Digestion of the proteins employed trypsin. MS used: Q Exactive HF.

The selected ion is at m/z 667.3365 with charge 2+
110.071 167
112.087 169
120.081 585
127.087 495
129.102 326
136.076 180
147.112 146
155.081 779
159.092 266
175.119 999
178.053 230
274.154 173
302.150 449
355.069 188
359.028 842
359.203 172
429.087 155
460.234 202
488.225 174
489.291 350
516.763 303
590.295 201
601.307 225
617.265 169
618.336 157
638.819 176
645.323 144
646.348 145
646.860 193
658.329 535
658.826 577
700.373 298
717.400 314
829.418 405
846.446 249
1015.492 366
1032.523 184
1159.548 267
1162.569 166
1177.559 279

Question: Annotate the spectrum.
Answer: 175.119 y1, 489.291 y4, 618.336 y5, 717.400 y6, 359.203 y6(2+), 846.446 y7, 1032.523 y8, 516.763 y8(2+), 590.295 y9(2+), 638.819 y10(2+), 155.081 b2, 302.150 b3, 488.225 b4, 617.265 b5, 1159.548 b10, 601.307 y5-NH3, 700.373 y6-NH3, 829.418 y7-NH3, 1015.492 y8-NH3, 1162.569 y9-NH3, 127.087 a2, 274.154 a3, 460.234 a4, 658.329 precursor-H2O(2+), 658.826 precursor-NH3(2+), 112.087 immonium R-NH3, 120.081 immonium F, 159.092 immonium W

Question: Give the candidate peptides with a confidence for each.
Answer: GPFWEVETGRR (99%)

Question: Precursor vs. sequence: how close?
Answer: That is an error of +0.7 ppm, since the calculated m/z is 667.3360.

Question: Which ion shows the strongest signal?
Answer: The identity of the m/z 175.119 peak is y1: the last residue (R), charge 1+.

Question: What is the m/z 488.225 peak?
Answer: The peak at m/z 488.225 is assigned to b4, which represents the first 4 residues (GPFW), charge 1+.